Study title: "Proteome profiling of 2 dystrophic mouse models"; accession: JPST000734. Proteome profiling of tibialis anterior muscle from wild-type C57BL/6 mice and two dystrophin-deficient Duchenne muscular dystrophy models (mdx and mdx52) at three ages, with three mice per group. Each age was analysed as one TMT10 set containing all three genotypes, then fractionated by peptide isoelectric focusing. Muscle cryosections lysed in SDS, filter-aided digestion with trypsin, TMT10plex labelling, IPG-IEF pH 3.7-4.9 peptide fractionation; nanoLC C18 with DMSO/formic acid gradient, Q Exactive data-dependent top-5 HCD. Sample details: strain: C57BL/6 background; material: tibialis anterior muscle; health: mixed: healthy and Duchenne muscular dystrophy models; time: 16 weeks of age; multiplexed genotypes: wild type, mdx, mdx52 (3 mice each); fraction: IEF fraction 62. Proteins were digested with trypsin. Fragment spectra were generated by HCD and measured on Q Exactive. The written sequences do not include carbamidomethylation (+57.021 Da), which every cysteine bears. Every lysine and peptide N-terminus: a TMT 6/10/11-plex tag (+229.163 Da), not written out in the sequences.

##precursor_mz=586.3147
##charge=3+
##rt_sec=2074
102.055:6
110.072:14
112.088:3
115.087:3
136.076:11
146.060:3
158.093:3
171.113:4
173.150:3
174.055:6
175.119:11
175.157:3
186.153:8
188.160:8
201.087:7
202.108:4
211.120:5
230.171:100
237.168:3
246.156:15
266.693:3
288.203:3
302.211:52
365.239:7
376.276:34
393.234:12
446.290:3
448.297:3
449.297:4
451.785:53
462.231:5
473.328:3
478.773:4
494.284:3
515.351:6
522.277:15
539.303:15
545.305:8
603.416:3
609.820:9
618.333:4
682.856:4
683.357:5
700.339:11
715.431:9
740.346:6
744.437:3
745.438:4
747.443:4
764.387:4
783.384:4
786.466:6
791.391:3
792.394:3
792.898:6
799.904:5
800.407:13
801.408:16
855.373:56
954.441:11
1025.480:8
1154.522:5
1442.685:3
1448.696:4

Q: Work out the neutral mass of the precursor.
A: The calculation (m/z − 1.00728) × 3 returns 1755.922 Da.

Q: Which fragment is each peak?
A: y1+ = 376.276, y2++ = 266.693, y3+ = 603.416, y3++ = 302.211, y6++ = 451.785, y8++ = 618.333, y9++ = 682.856, b1+ = 393.234, b2+ = 522.277, b3+ = 740.346, b4+ = 855.373, b5+ = 954.441, b6+ = 1025.480, b7+ = 1154.522, y2-NH3+ = 515.351, y4-NH3+ = 715.431, y5-NH3+ = 786.466, y8-NH3++ = 609.820, a1+ = 365.239, a2+ = 494.284, internal VA = 171.113, internal AE = 201.087, imm(E) = 102.055, imm(R-NH3) = 112.088, imm(Y) = 136.076, tag ion = 230.171, y9++ M+1 = 683.357

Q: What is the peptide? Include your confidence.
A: YEW(diox)DVAEARK, 90%